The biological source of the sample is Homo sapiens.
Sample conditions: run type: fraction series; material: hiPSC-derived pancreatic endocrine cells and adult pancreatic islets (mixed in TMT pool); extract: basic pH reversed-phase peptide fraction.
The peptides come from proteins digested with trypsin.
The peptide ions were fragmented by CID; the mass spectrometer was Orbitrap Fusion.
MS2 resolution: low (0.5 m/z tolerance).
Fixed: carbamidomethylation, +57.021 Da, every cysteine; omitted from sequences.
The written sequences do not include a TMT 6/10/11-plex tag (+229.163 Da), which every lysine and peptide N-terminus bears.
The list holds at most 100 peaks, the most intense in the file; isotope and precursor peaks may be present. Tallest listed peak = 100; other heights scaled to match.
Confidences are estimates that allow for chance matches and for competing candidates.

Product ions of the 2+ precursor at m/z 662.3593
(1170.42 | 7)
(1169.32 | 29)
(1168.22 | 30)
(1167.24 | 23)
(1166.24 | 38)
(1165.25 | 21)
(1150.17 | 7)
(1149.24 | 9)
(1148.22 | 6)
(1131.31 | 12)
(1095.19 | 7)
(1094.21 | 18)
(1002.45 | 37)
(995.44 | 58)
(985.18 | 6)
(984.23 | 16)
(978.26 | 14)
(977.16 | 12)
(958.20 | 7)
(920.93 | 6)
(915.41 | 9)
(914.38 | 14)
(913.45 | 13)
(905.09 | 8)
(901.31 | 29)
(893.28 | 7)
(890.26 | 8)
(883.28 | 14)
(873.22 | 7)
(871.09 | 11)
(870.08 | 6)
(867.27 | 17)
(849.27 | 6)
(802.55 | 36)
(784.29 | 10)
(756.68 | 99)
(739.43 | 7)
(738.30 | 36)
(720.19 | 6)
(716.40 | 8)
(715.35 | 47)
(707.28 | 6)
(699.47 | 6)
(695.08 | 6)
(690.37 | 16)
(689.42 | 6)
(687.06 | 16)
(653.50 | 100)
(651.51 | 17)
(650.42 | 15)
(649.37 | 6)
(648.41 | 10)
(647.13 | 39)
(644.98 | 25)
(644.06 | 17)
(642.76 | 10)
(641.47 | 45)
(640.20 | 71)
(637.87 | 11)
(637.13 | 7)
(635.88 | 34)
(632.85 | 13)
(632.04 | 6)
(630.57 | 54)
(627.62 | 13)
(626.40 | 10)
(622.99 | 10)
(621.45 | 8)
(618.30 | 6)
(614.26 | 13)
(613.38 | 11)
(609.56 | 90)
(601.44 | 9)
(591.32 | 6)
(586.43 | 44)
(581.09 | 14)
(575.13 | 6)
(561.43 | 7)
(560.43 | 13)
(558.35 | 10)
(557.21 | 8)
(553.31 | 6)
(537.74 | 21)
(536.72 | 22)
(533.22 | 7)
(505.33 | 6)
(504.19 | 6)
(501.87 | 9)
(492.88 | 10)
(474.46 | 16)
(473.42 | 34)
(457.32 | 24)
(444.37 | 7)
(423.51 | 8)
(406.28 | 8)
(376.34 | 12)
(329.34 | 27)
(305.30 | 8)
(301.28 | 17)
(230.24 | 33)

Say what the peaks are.
609.56 y5 | 738.30 y6 +E | 867.27 y7 +E | 995.44 y8 +Q | 329.34 b1 +V | 457.32 b2 +Q | 586.43 b3 +E | 715.35 b4 +E | 802.55 b5 +S | 901.31 b6 +V | 1002.45 b7 +T | 406.28 y3-17 | 504.19 y4-18 | 591.32 y5-18 | 849.27 y7-18 | 301.28 a1 | 558.35 a3 | 305.30 y5^2+ or y2-17 | 653.50 precursor-18^2+ | 716.40 b4 M+1 | 739.43 y6 M+1

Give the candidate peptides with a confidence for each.
VQEESVTFR [near certain]

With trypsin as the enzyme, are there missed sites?
There are none.

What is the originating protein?
Cell cycle checkpoint protein RAD1 (RAD1, O60671), residues 75 to 83.

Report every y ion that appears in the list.
y5, y6, y7 and y8.

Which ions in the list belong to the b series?
b1, b2, b3, b4, b5, b6 and b7.